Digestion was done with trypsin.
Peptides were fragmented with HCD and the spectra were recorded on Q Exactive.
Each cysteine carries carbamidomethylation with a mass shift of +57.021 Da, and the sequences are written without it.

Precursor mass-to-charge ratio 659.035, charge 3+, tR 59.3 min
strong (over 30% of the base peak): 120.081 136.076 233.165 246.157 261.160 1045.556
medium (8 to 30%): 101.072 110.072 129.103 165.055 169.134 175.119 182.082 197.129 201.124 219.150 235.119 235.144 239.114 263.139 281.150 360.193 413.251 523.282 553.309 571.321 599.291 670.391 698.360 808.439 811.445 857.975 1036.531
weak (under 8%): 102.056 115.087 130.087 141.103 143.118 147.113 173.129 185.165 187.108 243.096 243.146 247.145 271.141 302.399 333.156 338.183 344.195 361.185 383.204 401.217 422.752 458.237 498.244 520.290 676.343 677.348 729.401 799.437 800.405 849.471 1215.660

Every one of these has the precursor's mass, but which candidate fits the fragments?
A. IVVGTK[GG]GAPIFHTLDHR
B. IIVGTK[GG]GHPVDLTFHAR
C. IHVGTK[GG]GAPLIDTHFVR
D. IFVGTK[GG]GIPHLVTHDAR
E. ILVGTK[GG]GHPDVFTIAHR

Pick D, IFVGTK[GG]GIPHLVTHDAR. The number of matched b and y ions is 1 for A, 2 for B, 1 for C, 14 for D and 1 for E.

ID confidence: high, 99%
Labelled peaks:
* 110.072 = imm(H)
* 120.081 = imm(F)
* 173.129 = int(VT-CO)
* 175.119 = y1
* 201.124 = int(VT)
* 219.150 = int(FV-CO)
* 233.165 = a2
* 235.119 = int(PH)
* 239.114 = int(TH)
* 246.157 = y2
* 247.145 = int(FV)
* 261.160 = b2
* 338.183 = int(VTH)
* 344.195 = int(TK[GG])
* 361.185 = y3
* 383.204 = int(GTK[GG]-H2O)
* 401.217 = int(GTK[GG])
* 413.251 = int(K[GG]GI)
* 458.237 = int(GTK[GG]G)
* 498.244 = y4
* 523.282 = y9^2
* 599.291 = y5
* 698.360 = y6
* 729.401 = y12^2
* 808.439 = y14^2
* 811.445 = y7
* 857.975 = y15^2
* 1045.556 = y9
* 1215.660 = y11